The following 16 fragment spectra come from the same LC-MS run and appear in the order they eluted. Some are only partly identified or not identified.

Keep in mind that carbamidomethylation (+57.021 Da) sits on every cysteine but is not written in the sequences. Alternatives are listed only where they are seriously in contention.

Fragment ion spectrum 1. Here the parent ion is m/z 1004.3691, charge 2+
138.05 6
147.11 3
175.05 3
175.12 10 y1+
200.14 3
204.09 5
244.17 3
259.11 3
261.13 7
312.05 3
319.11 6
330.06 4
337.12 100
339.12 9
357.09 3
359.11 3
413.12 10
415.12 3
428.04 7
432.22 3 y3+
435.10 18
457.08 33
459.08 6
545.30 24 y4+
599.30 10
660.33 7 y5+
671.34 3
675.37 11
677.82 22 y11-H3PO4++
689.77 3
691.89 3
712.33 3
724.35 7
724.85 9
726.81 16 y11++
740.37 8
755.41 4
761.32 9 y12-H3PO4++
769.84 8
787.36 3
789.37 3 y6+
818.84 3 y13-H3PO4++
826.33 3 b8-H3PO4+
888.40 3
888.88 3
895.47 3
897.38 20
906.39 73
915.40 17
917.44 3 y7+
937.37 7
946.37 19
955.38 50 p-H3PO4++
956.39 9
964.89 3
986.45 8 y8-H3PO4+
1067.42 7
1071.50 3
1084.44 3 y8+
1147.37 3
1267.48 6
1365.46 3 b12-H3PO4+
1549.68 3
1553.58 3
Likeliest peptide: GTDDS[+79.9663]PRDS[+79.9663]QEDLQER
Confidence: high
Neutral mass: 2006.724 Da

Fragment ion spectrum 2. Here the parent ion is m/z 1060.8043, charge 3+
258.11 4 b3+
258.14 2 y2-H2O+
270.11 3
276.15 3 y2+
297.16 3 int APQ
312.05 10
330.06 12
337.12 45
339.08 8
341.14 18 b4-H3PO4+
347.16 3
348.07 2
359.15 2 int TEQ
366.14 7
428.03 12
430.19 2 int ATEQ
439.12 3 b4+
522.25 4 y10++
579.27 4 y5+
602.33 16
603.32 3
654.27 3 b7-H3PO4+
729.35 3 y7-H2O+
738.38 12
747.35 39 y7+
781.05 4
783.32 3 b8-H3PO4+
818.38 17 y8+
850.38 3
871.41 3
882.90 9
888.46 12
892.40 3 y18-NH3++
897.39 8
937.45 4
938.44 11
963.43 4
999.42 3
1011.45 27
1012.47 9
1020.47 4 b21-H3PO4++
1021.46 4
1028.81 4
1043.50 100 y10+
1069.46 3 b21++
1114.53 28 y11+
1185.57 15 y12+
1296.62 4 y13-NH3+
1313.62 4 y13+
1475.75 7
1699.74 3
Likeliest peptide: AGET[+79.9663]PSEEKKGEGDAATEQAAPQAPASSEEK
Confidence: low
Other candidates: AGETPS[+79.9663]EEKKGEGDAATEQAAPQAPASSEEK (very low); AGETPSEEKKGEGDAAT[+79.9663]EQAAPQAPASSEEK (very low)
The peaks do not settle the modification site.
Neutral mass: 3179.391 Da

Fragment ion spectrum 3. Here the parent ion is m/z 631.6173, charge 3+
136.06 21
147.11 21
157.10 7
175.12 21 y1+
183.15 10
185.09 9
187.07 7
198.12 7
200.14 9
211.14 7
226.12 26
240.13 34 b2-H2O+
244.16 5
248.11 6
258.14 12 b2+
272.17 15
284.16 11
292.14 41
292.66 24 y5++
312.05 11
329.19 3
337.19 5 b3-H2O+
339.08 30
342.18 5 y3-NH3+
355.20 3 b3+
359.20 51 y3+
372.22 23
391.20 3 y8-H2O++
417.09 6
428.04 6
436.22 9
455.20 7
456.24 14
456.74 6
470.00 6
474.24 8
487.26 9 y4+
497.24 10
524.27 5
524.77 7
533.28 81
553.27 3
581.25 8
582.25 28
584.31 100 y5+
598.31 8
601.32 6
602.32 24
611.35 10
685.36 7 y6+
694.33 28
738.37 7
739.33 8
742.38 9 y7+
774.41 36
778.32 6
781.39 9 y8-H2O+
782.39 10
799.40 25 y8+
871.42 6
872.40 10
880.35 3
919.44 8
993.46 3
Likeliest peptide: EKPLS[+79.9663]ASDGEGGTPQPSR
Confidence: low
Other candidates: EKPLSAS[+79.9663]DGEGGTPQPSR (low)
The peaks do not settle the modification site.
Neutral mass: 1891.830 Da

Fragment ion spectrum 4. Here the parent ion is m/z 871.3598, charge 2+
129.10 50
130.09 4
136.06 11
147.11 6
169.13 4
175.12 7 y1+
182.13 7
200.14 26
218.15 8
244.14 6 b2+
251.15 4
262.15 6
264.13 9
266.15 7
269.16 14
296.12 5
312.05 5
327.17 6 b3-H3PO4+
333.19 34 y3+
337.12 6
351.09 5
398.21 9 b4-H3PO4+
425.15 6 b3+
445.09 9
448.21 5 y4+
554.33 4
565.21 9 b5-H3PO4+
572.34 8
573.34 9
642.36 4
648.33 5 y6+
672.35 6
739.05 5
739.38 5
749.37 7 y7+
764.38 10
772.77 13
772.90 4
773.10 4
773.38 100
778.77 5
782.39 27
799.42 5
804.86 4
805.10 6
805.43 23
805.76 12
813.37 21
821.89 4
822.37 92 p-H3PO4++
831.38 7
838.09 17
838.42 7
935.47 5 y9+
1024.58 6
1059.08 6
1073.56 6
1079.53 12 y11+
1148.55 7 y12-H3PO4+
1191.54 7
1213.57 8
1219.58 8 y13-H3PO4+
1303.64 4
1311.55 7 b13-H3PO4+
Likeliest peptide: SRT[+79.9663]AS[+79.9663]GSSVTSLDGTR
Confidence: low
Other candidates: S[+79.9663]RTAS[+79.9663]GSSVTSLDGTR (low)
The peaks do not settle the modification site.
Neutral mass: 1740.705 Da

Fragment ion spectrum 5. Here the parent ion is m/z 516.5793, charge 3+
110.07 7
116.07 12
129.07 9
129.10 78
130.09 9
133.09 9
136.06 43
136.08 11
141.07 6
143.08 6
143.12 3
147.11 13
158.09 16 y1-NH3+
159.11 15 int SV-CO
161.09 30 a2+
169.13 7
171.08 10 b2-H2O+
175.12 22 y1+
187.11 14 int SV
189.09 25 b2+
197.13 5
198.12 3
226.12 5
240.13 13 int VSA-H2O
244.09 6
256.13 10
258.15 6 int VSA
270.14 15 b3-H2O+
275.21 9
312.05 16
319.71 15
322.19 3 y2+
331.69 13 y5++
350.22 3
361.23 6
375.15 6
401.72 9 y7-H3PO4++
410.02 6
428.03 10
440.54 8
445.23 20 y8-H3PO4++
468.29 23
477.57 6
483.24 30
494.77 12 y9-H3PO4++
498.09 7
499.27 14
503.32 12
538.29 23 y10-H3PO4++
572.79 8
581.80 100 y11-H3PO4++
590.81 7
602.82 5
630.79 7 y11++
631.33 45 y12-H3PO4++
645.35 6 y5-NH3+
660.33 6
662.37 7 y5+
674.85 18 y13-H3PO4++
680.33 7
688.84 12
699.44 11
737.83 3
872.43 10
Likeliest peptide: TSVSSVSAS[+79.9663]PSRFR
Confidence: fairly high
Other candidates: TSVSSVS[+79.9663]ASPSRFR (very low)
The peaks do not settle the modification site.
Neutral mass: 1546.716 Da

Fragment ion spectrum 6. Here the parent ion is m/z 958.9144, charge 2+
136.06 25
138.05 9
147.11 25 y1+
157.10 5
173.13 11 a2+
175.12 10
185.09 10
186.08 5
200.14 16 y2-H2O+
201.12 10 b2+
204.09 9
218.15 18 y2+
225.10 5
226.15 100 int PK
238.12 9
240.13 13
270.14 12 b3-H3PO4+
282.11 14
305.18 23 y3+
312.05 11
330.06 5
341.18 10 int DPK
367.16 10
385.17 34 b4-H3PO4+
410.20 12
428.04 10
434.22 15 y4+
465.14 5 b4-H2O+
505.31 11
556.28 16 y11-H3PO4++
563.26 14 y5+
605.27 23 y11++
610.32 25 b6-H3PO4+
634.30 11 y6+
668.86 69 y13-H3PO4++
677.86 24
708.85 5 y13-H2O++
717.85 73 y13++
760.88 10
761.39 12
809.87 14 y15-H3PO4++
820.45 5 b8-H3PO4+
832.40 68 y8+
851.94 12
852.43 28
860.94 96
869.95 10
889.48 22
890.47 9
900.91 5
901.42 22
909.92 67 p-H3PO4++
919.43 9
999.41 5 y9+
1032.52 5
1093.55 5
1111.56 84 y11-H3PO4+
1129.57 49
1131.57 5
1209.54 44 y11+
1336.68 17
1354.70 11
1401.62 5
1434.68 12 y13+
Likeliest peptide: SLS[+79.9663]DPKPLS[+79.9663]PTAEESAK
Confidence: fairly high
Neutral mass: 1915.814 Da

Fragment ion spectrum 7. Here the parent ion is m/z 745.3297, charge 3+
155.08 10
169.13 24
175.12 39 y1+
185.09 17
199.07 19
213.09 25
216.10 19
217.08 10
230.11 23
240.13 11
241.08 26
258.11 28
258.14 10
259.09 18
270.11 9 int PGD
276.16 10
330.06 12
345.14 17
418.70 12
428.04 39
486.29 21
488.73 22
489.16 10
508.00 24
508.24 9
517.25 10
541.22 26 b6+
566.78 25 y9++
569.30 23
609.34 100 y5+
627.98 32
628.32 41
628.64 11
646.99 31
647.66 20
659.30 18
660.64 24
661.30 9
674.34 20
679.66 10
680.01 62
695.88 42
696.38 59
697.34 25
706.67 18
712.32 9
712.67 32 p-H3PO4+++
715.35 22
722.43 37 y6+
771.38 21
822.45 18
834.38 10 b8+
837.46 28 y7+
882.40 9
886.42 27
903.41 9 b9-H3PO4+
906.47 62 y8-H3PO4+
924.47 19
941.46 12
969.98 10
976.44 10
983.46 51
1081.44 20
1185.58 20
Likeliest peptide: VGPGDDRHS[+79.9663]TKS[+79.9663]DLPVHTR
Confidence: medium
Other candidates: VGPGDDRHST[+79.9663]KS[+79.9663]DLPVHTR (very low)
The peaks do not settle the modification site.
Neutral mass: 2232.967 Da

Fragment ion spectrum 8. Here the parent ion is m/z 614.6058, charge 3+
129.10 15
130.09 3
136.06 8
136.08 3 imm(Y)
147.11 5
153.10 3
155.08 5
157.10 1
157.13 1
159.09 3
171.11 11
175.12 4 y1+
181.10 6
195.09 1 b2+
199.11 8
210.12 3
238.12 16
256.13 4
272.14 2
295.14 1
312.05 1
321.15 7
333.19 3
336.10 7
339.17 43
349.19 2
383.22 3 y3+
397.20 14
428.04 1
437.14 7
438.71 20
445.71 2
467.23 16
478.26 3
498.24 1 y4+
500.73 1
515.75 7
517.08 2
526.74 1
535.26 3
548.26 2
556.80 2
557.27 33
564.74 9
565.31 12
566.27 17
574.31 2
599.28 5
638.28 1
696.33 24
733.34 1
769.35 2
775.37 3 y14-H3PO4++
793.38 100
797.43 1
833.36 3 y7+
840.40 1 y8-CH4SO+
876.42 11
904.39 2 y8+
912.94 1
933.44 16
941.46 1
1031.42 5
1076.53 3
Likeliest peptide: HGS[+79.9663]KYLATASTM[+15.9949]DHAR
Confidence: very low
Other candidates: HGSKY[+79.9663]LATASTM[+15.9949]DHAR (very low); HGSKYLAT[+79.9663]ASTM[+15.9949]DHAR (very low)
The peaks do not settle the modification site.
Neutral mass: 1840.796 Da

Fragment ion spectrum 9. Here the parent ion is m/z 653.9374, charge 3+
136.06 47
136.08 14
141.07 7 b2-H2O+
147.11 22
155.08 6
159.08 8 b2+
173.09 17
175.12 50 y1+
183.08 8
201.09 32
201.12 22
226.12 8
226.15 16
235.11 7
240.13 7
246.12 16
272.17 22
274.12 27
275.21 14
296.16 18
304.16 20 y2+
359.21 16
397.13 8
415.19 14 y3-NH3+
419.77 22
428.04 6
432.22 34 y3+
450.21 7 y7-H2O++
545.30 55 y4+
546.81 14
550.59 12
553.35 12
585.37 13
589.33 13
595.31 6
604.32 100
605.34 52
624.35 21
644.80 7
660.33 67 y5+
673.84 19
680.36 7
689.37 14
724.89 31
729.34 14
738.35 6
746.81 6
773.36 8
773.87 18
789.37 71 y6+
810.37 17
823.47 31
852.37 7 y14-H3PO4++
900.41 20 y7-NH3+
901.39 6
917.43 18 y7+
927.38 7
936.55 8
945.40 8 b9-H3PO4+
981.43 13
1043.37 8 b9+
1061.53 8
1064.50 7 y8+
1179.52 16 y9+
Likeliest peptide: GTDDS[+79.9663]PKDFQEDLQER
Confidence: high
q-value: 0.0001 | Neutral mass: 1958.790 Da

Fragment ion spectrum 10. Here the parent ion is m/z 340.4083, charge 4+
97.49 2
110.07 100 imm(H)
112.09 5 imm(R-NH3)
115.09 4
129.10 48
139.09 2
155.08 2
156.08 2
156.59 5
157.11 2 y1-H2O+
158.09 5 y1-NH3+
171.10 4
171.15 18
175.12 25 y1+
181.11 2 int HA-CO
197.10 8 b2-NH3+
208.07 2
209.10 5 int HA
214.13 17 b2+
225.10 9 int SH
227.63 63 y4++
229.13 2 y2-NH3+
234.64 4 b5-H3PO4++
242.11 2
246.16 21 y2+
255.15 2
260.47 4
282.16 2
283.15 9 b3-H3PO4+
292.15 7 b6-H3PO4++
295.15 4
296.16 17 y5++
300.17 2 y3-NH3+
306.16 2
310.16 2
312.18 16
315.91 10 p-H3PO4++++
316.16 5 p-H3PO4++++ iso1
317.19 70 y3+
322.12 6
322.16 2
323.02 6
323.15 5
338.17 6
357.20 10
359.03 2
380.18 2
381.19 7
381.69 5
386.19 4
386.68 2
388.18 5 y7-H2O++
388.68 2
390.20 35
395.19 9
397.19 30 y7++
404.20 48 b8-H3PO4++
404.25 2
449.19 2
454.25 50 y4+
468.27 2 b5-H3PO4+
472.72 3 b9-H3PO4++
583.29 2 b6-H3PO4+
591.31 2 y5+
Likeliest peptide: RGS[+79.9663]GKDSHHAAR
Confidence: high
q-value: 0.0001 | Neutral mass: 1357.604 Da

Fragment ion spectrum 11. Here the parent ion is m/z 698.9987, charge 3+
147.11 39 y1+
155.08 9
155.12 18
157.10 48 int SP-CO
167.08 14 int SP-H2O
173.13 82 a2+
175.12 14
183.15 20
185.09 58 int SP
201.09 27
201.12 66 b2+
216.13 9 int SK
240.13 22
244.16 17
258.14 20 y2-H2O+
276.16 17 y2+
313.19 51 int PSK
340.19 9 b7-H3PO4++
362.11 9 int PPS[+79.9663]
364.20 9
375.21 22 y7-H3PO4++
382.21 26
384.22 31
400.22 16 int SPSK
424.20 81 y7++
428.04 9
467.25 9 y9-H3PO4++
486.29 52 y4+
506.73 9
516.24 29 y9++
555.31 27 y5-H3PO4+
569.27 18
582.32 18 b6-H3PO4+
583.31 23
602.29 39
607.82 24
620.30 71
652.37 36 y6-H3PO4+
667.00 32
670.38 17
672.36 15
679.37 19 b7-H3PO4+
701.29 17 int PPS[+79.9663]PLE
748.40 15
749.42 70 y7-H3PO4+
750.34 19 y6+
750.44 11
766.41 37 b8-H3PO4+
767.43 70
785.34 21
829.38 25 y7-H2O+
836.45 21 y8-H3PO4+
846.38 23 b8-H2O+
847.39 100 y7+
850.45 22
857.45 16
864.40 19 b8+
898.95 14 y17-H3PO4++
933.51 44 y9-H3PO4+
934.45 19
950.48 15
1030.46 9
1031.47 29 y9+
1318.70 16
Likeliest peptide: LSPSKS[+79.9663]PSLSPSPPS[+79.9663]PLEK
Confidence: medium
Other candidates: LSPS[+79.9663]KSPSLSPSPPS[+79.9663]PLEK (very low)
The peaks do not settle the modification site.
Neutral mass: 2093.974 Da

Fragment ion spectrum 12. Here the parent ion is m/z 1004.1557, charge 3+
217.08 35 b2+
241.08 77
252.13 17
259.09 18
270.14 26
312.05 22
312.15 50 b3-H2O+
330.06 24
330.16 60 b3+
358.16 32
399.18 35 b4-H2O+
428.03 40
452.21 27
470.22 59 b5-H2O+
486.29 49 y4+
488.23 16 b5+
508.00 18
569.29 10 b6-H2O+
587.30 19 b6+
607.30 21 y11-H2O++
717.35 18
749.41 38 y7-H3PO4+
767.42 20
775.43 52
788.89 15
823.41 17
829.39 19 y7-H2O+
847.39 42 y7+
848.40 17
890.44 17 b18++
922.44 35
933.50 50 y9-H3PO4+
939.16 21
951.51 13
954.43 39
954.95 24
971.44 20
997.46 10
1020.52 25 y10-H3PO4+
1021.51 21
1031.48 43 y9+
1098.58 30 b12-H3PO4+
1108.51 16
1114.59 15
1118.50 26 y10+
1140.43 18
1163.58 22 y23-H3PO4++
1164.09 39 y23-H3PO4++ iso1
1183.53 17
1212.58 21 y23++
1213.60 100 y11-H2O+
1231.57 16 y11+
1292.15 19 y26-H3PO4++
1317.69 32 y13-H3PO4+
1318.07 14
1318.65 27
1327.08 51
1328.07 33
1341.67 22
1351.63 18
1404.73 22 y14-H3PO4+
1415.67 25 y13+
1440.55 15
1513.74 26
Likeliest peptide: DTISAVSGGKLS[+79.9663]PSKSPSLSPSPPS[+79.9663]PLEK
Confidence: low
Other candidates: DTISAVS[+79.9663]GGKLSPSKSPSLSPSPPS[+79.9663]PLEK (very low); DTISAVSGGKLSPSKS[+79.9663]PSLSPSPPS[+79.9663]PLEK (very low); DTISAVSGGKLSPS[+79.9663]KSPSLSPSPPS[+79.9663]PLEK (very low)
The peaks do not settle the modification site.
Neutral mass: 3009.445 Da

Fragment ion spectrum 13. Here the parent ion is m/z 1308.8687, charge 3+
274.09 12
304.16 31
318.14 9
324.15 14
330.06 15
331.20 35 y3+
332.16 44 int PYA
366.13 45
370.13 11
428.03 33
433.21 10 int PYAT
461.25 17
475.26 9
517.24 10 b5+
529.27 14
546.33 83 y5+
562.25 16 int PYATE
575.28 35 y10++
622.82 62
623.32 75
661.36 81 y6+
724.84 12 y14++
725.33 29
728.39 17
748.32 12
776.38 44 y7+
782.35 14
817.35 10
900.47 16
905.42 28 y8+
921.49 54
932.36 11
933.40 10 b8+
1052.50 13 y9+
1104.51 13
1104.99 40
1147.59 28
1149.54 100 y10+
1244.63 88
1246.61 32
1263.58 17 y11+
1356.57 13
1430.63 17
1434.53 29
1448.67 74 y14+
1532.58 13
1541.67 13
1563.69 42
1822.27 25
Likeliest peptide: GQPYATEWSDDES[+79.9663]GNPFGGSEANGGANPFEDDSKGVR
Confidence: low
Other candidates: GQPYATEWS[+79.9663]DDESGNPFGGSEANGGANPFEDDSKGVR (very low); GQPYATEWSDDESGNPFGGS[+79.9663]EANGGANPFEDDSKGVR (very low)
The peaks do not settle the modification site.
Neutral mass: 3923.584 Da

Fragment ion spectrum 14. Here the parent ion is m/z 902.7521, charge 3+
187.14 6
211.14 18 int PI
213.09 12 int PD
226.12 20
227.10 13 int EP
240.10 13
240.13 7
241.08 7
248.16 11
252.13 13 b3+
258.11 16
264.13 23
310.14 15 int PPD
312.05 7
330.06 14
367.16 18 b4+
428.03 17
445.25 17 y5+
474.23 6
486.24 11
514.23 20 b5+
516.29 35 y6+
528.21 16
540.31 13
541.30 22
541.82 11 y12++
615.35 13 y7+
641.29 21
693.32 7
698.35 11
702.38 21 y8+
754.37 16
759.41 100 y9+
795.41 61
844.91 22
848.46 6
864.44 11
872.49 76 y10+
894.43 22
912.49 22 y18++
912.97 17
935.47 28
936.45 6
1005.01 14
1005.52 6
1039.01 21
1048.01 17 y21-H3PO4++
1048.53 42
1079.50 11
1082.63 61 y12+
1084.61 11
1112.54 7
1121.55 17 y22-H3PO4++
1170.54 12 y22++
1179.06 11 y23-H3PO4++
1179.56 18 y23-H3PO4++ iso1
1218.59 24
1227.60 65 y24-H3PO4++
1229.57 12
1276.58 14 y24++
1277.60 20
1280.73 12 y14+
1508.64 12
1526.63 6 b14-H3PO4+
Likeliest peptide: GPPDFSS[+79.9663]DEEREPTPILGSVAAAAGR
Confidence: low
Other candidates: GPPDFS[+79.9663]SDEEREPTPILGSVAAAAGR (low)
The peaks do not settle the modification site.
Neutral mass: 2705.234 Da

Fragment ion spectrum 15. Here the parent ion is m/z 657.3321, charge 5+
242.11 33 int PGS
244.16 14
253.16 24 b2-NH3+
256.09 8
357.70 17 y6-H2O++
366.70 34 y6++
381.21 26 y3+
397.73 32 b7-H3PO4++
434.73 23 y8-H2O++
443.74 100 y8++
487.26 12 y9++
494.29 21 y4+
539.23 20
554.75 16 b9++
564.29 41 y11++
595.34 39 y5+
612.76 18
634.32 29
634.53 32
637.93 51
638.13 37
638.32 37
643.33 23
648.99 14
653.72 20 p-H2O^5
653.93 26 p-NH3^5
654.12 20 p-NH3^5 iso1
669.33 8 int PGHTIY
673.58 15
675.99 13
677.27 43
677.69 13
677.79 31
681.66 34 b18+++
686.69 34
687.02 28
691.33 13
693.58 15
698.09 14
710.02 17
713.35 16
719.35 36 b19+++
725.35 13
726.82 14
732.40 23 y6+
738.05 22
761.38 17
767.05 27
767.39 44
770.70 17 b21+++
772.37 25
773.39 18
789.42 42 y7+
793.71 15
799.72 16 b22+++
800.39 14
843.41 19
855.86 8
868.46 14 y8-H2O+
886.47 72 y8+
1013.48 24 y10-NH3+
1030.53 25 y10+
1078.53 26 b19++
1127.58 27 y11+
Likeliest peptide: LRPTRTS[+79.9663]SESIYSRPGSSIPGSPGHTIYAK
Confidence: very low
Other candidates: LRPT[+79.9663]RTSSESIYSRPGSSIPGSPGHTIYAK (very low); LRPTRT[+79.9663]SSESIYSRPGSSIPGSPGHTIYAK (very low); LRPTRTSS[+79.9663]ESIYSRPGSSIPGSPGHTIYAK (very low)
The peaks do not settle the modification site.
Neutral mass: 3281.624 Da

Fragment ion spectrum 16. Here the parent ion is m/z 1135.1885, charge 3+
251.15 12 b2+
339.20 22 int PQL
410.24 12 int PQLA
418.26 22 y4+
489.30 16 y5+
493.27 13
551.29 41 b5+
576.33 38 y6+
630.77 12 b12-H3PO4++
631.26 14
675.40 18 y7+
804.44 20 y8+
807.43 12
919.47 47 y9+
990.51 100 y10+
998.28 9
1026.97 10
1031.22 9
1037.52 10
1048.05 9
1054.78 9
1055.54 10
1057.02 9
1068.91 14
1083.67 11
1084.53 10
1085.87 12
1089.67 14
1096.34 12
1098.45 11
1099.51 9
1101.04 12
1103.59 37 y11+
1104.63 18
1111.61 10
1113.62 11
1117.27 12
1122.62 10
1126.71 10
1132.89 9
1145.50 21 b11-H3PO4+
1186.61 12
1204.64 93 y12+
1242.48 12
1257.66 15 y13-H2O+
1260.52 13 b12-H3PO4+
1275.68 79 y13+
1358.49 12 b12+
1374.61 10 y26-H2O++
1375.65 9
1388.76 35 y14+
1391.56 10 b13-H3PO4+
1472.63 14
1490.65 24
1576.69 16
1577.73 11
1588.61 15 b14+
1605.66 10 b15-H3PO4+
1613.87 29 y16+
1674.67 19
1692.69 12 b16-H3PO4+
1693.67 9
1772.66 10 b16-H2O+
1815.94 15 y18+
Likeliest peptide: HLSNVSS[+79.9663]TGS[+79.9663]IDMVDSPQLATLADEVSASLAK
Confidence: very low
Other candidates: HLSNVS[+79.9663]STGS[+79.9663]IDMVDSPQLATLADEVSASLAK (very low); HLSNVS[+79.9663]S[+79.9663]TGSIDMVDSPQLATLADEVSASLAK (very low); HLS[+79.9663]NVSSTGS[+79.9663]IDMVDSPQLATLADEVSASLAK (very low)
The peaks do not settle the modification site.
Neutral mass: 3402.544 Da

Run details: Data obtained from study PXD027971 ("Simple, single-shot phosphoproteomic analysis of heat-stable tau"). Organisms in this study: Macaca mulatta and Rattus norvegicus. Protein digestion was performed with trypsin. What were the spectra measured on? Q Exactive.